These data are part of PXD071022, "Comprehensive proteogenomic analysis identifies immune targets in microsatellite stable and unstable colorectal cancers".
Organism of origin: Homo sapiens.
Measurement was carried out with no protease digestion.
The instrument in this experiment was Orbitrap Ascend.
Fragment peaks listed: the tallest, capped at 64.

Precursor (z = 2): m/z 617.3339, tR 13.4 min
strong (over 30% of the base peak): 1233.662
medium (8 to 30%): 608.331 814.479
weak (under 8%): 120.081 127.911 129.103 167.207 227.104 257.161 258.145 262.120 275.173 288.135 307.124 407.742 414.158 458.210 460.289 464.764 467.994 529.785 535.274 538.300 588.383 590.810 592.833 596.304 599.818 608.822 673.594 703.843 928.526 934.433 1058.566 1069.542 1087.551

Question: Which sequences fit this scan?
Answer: GTFNPEKGKQK
How sure: 0.99

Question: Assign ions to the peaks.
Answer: 1233.662 precursor; 814.479 y7; 608.331 precursor-H2O²⁺; 120.081 Imm-F; 608.822 precursor-NH3²⁺; 1087.551 b10; 129.103 y1-H2O; 588.383 y5; 538.300 y9²⁺; 928.526 y8; 288.135 b3-H2O; 1058.566 y9-NH3; 1069.542 b10-H2O; 460.289 y4; 535.274 b10-H2O²⁺; 407.742 y7²⁺; 464.764 y8²⁺; 257.161 y2-H2O; 529.785 y9-NH3²⁺; 275.173 y2; 258.145 y2-NH3

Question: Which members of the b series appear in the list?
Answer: b10.